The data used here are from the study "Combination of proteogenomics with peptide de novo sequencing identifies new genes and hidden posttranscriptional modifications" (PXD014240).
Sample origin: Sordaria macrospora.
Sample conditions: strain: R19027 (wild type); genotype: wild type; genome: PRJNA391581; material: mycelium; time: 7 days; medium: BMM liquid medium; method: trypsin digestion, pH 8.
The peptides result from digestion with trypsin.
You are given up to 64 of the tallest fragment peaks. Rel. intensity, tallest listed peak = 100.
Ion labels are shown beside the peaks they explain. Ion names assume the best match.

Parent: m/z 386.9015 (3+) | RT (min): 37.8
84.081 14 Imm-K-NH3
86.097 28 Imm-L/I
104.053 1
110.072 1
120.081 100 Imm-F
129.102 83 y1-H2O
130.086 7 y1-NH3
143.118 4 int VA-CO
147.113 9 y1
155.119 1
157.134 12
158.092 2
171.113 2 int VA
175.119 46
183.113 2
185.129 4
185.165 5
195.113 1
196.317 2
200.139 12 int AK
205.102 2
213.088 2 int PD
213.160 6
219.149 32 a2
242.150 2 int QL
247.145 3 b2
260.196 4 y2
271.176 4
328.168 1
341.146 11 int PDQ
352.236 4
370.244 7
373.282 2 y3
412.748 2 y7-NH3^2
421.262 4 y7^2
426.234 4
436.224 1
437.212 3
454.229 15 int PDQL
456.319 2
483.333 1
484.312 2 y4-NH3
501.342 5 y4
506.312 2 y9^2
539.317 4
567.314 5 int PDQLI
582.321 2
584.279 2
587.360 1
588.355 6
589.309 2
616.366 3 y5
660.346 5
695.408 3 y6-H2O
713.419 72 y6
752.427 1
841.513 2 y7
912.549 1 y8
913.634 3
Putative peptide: FVAKPDQLIK, firm
Modifications: none | Elemental formula: C55H91N13O14 | Calculated monoisotopic mass: 1157.6808 Da | Cleavages seen: 9 of 9 | Source protein: ATP citrate synthase (acl2, A0A8S8ZNP2) | Location: 74-83 | Species: Sordaria macrospora | Precursor neutral mass: 1157.683 Da | Residues the ladder does not order: none